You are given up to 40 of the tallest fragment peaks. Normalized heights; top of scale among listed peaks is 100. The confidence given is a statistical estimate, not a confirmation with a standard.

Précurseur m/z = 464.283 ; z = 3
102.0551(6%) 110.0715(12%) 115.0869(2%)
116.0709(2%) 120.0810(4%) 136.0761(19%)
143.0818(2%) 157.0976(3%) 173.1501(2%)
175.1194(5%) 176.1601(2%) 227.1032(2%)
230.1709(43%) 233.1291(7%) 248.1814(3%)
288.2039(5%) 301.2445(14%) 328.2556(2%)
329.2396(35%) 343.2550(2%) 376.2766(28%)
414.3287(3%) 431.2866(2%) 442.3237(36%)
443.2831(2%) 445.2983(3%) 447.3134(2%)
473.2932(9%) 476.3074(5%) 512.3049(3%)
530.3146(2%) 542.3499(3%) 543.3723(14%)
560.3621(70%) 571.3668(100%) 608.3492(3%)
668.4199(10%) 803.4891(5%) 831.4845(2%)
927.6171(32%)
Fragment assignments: 571.37 b3 | 560.36 y3 | 230.17 tag ion | 442.32 b2 | 329.24 b1 | 376.28 y1 | 136.08 Y immonium | 543.37 a3 | 301.24 a1 | 668.42 b4 | 102.06 E immonium | 803.49 a5 | 414.33 a2 | 542.35 y3-H2O | 445.30 y2-H2O | 227.10 internal-EP | 831.48 b5
Proposed peptides:
1. [TMT6plex]-VLEPYPSK[TMT6plex] (almost certain, 99%)
Modifications: a TMT 6/10/11-plex tag on the N-terminus and a TMT 6/10/11-plex tag on K8
Elemental formula: C60[13C]8H109N11[15N]2O17
Share of listed intensity explained: 78%
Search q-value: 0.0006
Source protein: Leucine--tRNA ligase, cytoplasmic (LARS1, Q9P2J5)
Location: 271-278
Stretches of unproven order: P6-S7

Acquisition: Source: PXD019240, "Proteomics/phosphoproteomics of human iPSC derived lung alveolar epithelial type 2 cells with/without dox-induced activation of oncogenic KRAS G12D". Sampled organism(s): Homo sapiens. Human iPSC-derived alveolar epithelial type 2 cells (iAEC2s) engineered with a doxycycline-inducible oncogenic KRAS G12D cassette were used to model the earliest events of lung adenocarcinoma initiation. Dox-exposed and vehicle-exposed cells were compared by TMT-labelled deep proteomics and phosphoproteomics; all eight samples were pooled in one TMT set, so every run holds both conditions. Conditions of this sample: strain: iPSC line with NKX2-1 GFP and SFTPC tdTomato reporters; material: iPSC-derived alveolar epithelial type 2 cells; genotype: doxycycline-inducible KRAS G12D in AAVS1; extract: whole proteome; tmt mix: doxycycline vs vehicle. Protease used: trypsin. MS/MS acquired on Q Exactive HF-X. The software merged each recognised isotope cluster into one peak at charge 1.